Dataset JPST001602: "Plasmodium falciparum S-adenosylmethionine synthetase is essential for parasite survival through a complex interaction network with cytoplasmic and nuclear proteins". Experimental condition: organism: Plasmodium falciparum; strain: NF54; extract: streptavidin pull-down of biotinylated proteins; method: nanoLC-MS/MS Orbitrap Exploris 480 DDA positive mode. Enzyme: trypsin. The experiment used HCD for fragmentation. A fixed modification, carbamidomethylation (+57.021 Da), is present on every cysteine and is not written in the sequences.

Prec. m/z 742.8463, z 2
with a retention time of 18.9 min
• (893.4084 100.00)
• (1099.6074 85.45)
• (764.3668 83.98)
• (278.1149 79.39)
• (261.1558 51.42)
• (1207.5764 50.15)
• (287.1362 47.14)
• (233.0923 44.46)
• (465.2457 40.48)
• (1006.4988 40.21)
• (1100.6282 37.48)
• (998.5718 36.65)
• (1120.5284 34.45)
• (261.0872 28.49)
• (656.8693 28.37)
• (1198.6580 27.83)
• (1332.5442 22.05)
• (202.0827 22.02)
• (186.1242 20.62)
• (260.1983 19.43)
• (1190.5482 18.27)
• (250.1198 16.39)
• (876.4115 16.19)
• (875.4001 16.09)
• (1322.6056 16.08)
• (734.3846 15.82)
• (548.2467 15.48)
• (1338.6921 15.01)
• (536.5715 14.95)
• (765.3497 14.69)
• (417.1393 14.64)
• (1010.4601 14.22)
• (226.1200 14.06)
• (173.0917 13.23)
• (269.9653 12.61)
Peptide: YNSNLEGNQGFNK
How sure: 0.99
Modified residues: none
Elemental formula: C63H93N19O23
Calculated mass: 1483.6692 Da
Precursor error: +6.0 ppm
Share of listed intensity explained: 52%
Measured neutral mass: 1483.678 Da
Order taken from the database: Y1-N2, G7-Q9, G10-F11, N12-K13
Annotated peaks: 893.4084 y8+; 764.3668 y7+; 278.1149 b2+; 261.1558 y2+; 1207.5764 y11+; 465.2457 y4+; 1006.4988 y9+; 1120.5284 y10+; 261.0872 b2-NH3+; 202.0827 internal NS; 1190.5482 y11-NH3+; 250.1198 a2+; 875.4001 y8-H2O+